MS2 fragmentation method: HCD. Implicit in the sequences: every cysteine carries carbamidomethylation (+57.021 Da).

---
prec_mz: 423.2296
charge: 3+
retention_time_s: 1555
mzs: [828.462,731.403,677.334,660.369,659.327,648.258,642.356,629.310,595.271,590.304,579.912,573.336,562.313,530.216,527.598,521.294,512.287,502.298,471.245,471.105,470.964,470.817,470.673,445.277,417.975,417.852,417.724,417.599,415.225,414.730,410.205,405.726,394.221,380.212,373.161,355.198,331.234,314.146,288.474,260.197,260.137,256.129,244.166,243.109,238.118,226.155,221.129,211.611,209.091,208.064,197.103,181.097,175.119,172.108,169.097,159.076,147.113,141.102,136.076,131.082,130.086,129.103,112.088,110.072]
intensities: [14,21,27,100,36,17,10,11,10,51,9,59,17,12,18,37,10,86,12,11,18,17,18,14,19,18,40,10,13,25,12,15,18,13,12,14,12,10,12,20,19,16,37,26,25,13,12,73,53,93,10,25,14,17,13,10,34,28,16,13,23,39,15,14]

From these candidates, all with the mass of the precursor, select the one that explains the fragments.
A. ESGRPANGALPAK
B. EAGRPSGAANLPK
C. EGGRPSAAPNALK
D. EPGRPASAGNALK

Candidate D: EPGRPASAGNALK.

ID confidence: 0.99
Fragment ions:
  147.11 y1
  260.20 y2
  331.23 y3
  445.28 y4
  502.30 y5
  573.34 y6
  660.37 y7
  731.40 y8
  828.46 y9
  414.73 y9^2
  521.29 y11^2
  129.10 y1-18
  130.09 y1-17
  642.36 y7-18
  405.73 y9-18^2
  512.29 y11-18^2
  209.09 b2-18
  211.61 b4-18^2
  260.14 b5-18^2
  590.30 b6-18
  677.33 b7-18
  256.13 a3
  131.08 internal AS-28
  141.10 internal PA-28
  159.08 internal AS
  169.10 internal PA
  243.11 internal AGN
  314.15 internal AGNA
  112.09 imm. R-17